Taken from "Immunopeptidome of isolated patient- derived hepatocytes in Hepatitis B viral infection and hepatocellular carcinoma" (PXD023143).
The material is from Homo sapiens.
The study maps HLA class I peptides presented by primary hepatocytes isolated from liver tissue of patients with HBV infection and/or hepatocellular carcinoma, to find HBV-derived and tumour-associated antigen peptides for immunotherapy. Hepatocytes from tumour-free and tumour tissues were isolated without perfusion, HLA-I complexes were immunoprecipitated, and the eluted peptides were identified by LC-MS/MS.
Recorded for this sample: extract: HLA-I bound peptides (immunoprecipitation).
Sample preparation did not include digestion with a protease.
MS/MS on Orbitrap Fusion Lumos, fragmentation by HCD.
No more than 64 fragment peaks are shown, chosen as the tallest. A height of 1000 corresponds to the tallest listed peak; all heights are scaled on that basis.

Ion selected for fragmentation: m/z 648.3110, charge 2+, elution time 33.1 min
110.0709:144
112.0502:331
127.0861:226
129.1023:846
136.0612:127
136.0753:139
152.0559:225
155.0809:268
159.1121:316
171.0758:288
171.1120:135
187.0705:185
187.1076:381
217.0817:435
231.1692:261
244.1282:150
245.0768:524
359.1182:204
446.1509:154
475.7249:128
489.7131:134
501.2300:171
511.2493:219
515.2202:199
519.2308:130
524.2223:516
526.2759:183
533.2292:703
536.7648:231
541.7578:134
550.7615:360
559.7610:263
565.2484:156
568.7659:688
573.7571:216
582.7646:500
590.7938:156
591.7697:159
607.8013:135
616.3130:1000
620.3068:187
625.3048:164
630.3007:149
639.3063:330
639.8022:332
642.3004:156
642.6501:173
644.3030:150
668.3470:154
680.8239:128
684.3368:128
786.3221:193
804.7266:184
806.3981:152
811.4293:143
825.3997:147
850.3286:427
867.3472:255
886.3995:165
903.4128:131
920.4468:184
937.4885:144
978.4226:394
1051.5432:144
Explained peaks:
- y2, 231.1692
- y8, 937.4885
- y9, 1051.5432
- y9^2+, 526.2759
- y10^2+, 590.7938
- b2, 245.0768
- b3, 359.1182
- b4, 446.1509
- b7, 850.3286
- b8, 978.4226
- b8^2+, 489.7131
- b9^2+, 533.2292
- b10^2+, 582.7646
- b7-CH4SO, 786.3221
- b9-H2O^2+, 524.2223
- b10-H2O^2+, 573.7571
- a2, 217.0817
- parent-CH4SO^2+, 616.3130
- parent-H2O^2+, 639.3063
- parent-NH3^2+, 639.8022
Hits:
1) DENSKM[+15.9949]EKSVI [very high]
PTMs: oxidation on M6
Formula: C52H90N14O22S
Theoretical neutral mass: 1294.6075 Da
Precursor mass error: -0.0 ppm
Matched intensity: 42%
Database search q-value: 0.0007
From protein: Short/branched chain specific acyl-CoA dehydrogenase, mitochondrial (ACADSB, P45954)
Measured neutral mass: 1294.607 Da
Residues the ladder does not order: K5-E7